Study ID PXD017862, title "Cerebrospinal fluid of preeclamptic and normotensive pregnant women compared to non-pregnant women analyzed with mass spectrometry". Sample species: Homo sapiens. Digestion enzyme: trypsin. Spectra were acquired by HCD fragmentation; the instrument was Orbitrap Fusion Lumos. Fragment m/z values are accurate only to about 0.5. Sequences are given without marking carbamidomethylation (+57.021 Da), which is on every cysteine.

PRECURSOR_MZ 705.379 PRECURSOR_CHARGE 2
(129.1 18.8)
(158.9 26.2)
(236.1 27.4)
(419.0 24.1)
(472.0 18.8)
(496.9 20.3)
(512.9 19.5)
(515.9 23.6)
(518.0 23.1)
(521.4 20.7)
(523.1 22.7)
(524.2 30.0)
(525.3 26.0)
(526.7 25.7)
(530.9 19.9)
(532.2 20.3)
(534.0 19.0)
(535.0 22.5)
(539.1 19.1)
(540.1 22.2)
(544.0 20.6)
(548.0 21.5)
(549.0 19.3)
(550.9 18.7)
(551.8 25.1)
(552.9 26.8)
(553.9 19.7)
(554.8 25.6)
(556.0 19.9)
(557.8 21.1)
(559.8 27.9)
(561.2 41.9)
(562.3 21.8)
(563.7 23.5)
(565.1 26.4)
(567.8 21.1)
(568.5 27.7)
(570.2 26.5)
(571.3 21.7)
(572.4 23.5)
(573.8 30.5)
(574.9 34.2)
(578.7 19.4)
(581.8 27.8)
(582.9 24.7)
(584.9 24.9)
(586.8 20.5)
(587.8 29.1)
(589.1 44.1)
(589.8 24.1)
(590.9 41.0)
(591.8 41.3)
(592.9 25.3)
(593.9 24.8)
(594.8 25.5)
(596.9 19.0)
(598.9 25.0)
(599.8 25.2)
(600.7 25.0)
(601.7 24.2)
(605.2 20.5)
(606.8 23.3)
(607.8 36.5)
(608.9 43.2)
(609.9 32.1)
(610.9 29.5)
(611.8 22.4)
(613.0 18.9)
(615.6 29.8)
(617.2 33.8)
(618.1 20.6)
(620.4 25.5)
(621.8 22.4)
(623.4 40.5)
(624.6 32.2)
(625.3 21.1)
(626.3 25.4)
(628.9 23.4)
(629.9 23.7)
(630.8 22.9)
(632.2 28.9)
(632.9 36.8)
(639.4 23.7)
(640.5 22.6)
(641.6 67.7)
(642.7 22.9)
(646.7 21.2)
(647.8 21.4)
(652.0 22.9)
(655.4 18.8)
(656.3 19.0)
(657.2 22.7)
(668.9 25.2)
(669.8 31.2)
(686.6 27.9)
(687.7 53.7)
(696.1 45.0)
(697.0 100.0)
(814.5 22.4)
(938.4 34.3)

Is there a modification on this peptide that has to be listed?
Modifications to report: none.

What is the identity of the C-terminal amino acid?
Lysine, written K.

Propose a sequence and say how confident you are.
1. KTELPREHANSK (prob. 98%)

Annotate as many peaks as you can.
129.1 y1-H2O | 589.1 b10(2+) | 590.9 y10(2+) | 641.6 y11(2+) | 696.1 prec-H2O(2+) | 938.4 y8